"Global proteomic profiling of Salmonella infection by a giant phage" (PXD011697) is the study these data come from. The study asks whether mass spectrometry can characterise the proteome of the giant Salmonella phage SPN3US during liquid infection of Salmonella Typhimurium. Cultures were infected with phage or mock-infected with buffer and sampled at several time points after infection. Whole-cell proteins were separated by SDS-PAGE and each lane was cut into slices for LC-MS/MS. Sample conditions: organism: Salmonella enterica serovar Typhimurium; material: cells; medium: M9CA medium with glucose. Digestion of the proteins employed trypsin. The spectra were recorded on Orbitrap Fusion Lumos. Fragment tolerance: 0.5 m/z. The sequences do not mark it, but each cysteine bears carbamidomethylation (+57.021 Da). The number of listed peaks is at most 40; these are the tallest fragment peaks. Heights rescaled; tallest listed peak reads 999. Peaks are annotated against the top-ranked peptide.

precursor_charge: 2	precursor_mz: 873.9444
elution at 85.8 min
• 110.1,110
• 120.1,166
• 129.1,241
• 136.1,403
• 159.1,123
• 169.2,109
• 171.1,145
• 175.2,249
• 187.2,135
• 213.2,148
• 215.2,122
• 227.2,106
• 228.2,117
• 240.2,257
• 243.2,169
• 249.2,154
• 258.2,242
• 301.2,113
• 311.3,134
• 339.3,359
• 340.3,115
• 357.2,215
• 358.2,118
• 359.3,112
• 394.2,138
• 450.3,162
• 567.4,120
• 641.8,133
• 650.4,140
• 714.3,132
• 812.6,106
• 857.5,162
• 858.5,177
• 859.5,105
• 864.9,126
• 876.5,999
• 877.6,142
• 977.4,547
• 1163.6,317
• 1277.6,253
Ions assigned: 120.1: F immonium | 159.1: W immonium | 171.1: b2 | 175.2: y1 | 240.2: b3-H2O | 258.2: b3 | 339.3: b4-H2O | 357.2: b4 | 450.3: y3 | 567.4: b6-NH3 | 650.4: y5 | 864.9: prec-H2O²⁺ | 876.5: y7 | 877.6: y7 isotope | 977.4: y8 | 1163.6: y9 | 1277.6: y10
Sequence: GLSVLNWTPEAEQFR [0.99]
Elemental formula: C79H119N21O24
Theoretical neutral mass: 1745.8737 Da
Share of listed intensity explained: 58%
Backbone bonds with an ion: 10 of 14
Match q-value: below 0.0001
Order not shown by the fragments: G1-L2, P9-E10, A11-E12, Q13-F14